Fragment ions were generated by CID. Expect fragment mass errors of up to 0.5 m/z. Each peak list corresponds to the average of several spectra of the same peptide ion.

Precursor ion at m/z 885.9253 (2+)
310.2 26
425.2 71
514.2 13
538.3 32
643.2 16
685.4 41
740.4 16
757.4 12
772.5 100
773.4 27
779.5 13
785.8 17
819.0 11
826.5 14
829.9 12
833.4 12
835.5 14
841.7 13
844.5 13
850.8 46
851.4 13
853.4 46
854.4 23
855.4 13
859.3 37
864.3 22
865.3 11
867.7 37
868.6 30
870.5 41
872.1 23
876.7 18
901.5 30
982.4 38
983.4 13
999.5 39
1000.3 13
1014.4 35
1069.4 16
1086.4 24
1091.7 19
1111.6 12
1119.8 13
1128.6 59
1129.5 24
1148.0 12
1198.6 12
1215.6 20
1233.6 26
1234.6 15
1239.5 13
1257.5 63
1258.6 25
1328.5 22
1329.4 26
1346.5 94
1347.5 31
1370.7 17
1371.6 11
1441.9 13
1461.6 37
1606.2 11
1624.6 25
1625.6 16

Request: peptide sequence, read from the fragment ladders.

The precursor at m/z 885.9253, charge 2+, has a neutral mass of 1769.836 Da.

Reading from the C-terminal end, the y series starts at water plus a proton (19.018):
y2 310.2: +291.2 = a gap, perhaps K/Q + Y
y3 425.2: +115.0 = D
y4 538.3: +113.1 = L/I
y5 685.4: +147.1 = F
y6 772.5: +87.1 = S
y7 901.5: +129.0 = E
y8 1014.4: +112.9 = L/I
y9 1128.6: +114.2 = N
y10 1257.5: +128.9 = E
y11 1370.7: +113.2 = L/I
How far from the last y ion to MH+? 400.1 = an unassigned stretch

b series read N-terminus first; origin at a proton (1.007):
b(n) 514.2: +513.2 = an unassigned stretch
b(n) 643.2: +129.0 = E
b(n) 757.4: +114.2 = N
b(n) 870.5: +113.1 = L/I
b(n) 999.5: +129.0 = E
b(n) 1086.4: +86.9 = S
b(n) 1233.6: +147.2 = F
b(n) 1461.6: +228.0 = a gap, perhaps D + L/I, or E + V, or M + P, or N + N
MH+ less water exceeds the last b ion by 291.2, corresponding to a gap, perhaps K/Q + Y

Putting the steps together: {400.1}LENLESFLD{291.2}. This is not a full sequence. L stands for leucine or isoleucine, which have the same mass.

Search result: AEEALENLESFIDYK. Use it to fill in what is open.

- AEEA: calculated 400.159, observed 400.1
- YK: calculated 291.158, observed 291.2
Whole peptide: calculated 1769.836 Da, measured 1769.836.

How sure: secure, 99%
Matched peaks: 310.2 = y2, 425.2 = y3, 538.3 = y4, 685.4 = y5, 772.5 = y6, 901.5 = y7, 1014.4 = y8, 1128.6 = y9, 1257.5 = y10, 1370.7 = y11, 850.8 = y14(2+), 514.2 = b5, 643.2 = b6, 757.4 = b7, 870.5 = b8, 999.5 = b9, 1086.4 = b10, 1233.6 = b11, 1461.6 = b13, 1111.6 = y9-NH3, 740.4 = b7-NH3, 853.4 = b8-NH3, 1069.4 = b10-NH3, 1215.6 = b11-H2O, 773.4 = y6 isotope, 854.4 = b8-NH3 isotope, 1129.5 = y9 isotope, 1234.6 = b11 isotope, 1258.6 = y10 isotope, 1371.6 = y11 isotope